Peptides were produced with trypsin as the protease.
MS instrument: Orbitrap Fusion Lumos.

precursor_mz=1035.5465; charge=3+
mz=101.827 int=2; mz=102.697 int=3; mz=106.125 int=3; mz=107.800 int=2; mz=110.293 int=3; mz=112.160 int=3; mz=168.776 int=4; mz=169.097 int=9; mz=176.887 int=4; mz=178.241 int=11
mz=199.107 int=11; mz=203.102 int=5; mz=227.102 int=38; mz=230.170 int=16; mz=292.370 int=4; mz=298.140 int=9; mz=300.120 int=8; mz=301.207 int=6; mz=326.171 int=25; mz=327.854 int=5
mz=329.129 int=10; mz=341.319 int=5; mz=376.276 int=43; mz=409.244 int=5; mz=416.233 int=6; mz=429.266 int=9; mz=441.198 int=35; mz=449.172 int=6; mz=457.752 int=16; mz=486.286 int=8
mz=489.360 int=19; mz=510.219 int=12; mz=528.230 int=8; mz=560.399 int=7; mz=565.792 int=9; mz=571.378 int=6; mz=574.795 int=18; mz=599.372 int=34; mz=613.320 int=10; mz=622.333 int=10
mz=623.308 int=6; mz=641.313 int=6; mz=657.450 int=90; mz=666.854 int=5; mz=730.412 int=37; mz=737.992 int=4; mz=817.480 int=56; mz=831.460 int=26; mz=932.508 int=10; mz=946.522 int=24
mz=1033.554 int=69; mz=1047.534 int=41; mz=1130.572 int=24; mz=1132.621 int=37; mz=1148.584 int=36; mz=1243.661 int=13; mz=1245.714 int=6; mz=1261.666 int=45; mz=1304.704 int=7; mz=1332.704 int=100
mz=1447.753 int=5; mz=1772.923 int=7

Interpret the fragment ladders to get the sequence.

Taking the precursor at m/z 1035.5465 with its charge of 3+, we get a neutral mass of 3103.618 Da.

y series (read from the C-terminus; start 19.018, water plus a proton):
y1 376.276: +357.258 = K(+229.16)
y2 489.360: +113.084 = L/I
y3 560.399: +71.039 = A
y4 657.450: +97.051 = P
y5 817.480: +160.030 = C(+57.02)
y6 946.522: +129.042 = E
y7 1033.554: +87.032 = S
y8 1132.621: +99.067 = V
y9 1245.714: +113.093 = L/I
From the final y ion to the whole peptide (MH+): 1858.91 = a gap, not read here

b ions read from the N-terminal end; the starting point is a proton (1.007):
b1 301.207: +300.200 = A with the terminal +229.16
b2 429.266: +128.059 = Q
b3 486.286: +57.020 = G
b4 599.372: +113.086 = L/I
b5 730.412: +131.040 = M
b6 831.460: +101.048 = T
b7 932.508: +101.048 = T
b8 1047.534: +115.026 = D
b9 1148.584: +101.050 = T
b10 1261.666: +113.082 = L/I
b11 1332.704: +71.038 = A

Joining the ladders at b 1332.704 and y 1245.714: 527.21 = a gap, not read here

Together the steps give [TMT6plex]-AQGLMTTDTLA{527.21}LVSEC[Carbamidomethyl]PALK[TMT6plex], with each open stretch written as its mass. I and L are not distinguished.

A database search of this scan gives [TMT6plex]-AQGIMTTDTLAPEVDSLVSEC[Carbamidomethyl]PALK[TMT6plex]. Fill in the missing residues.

- PEVDS: calculated 527.223, observed 527.21
Whole peptide: calculated 3103.619 Da, measured 3103.618.

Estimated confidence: 0.99
Peak identities: y1 at 376.276; y2 at 489.360; y3 at 560.399; y4 at 657.450; y5 at 817.480; y5²⁺ at 409.244; y6 at 946.522; y7 at 1033.554; y8 at 1132.621; y9 at 1245.714; b1 at 301.207; b2 at 429.266; b3 at 486.286; b4 at 599.372; b5 at 730.412; b6 at 831.460; b7 at 932.508; b8 at 1047.534; b9 at 1148.584; b10 at 1261.666; b11 at 1332.704; b9-H2O at 1130.572; b10-H2O at 1243.661; a4 at 571.378; a11 at 1304.704; internal AP at 169.097; internal PE-CO at 199.107; internal TT at 203.102; internal PE at 227.102; internal APE at 298.140; internal PEV at 326.171; internal C[Carbamidomethyl]PA at 329.129; internal PEVD at 441.198; internal MTTD at 449.172; internal PEVDS at 528.230; internal PEVDSL at 641.313; tag ion at 230.170